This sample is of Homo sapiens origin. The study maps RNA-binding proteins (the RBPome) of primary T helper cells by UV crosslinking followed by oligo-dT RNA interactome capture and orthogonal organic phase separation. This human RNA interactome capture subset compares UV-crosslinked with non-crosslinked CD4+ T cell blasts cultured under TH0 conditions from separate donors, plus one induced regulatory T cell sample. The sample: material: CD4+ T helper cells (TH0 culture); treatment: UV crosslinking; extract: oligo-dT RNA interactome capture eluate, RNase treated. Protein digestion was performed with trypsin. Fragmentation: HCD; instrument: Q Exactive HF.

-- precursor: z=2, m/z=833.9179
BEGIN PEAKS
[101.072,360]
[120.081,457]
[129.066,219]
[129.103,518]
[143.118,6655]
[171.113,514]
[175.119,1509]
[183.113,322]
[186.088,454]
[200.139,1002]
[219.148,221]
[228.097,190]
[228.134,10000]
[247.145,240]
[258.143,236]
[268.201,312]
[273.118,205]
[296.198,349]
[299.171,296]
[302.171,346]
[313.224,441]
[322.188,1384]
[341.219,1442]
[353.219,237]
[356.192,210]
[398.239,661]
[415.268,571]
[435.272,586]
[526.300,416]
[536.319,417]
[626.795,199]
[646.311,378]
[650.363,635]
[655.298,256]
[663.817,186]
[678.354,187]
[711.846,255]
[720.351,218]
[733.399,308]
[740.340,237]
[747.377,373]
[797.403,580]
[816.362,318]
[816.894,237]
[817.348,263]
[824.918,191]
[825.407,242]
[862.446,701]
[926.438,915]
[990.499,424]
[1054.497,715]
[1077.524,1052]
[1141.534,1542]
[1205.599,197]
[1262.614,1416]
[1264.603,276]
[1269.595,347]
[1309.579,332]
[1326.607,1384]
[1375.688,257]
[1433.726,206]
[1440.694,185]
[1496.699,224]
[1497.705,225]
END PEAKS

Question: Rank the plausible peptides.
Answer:
1) [+57.0215]-LGIGQSQEM[+15.9949]NTLFR (high, 90%)

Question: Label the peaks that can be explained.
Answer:
- y1 +R, 175.119
- y2 +F, 322.188
- y3 +L, 435.272
- y4 +T, 536.319
- y5 +N, 650.363
- y6 +M[+15.9949], 797.403
- y7 +E, 926.438
- y8 +Q, 1054.497
- y9 +S, 1141.534
- y10 +Q, 1269.595
- y11 +G, 1326.607
- y11^2, 663.817
- y12^2 +I, 720.351
- b1 +[+57.0215]-L, 171.113
- b2 +G, 228.134
- b3 +I, 341.219
- b4 +G, 398.239
- b5 +Q, 526.300
- y6-64, 733.399
- y7-64, 862.446
- y8-64, 990.499
- y10-64, 1205.599
- y11-64, 1262.614
- y11-17, 1309.579
- y11-17^2, 655.298
- y12-64, 1375.688
- y12-17^2, 711.846
- y13-17^2, 740.340
- a1, 143.118
- a2, 200.139
- a3, 313.224
- precursor-18^2, 824.918
- precursor-17^2, 825.407
- internal GQ, 186.088
- internal GQS, 273.118
- internal IGQ, 299.171
- internal GIGQ, 356.192
- imm Q, 101.072
- imm F, 120.081

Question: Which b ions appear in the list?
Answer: b1, b2, b3, b4 and b5.

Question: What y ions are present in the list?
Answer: y1, y2, y3, y4, y5, y6, y7, y8, y9, y10, y11 and y12.

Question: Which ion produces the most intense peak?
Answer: The ion at m/z 228.134 is b2, corresponding to the first 2 residues (LG), charge 1+.

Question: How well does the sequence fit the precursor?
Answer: The expected m/z is 833.9145, making the error +4.1 ppm.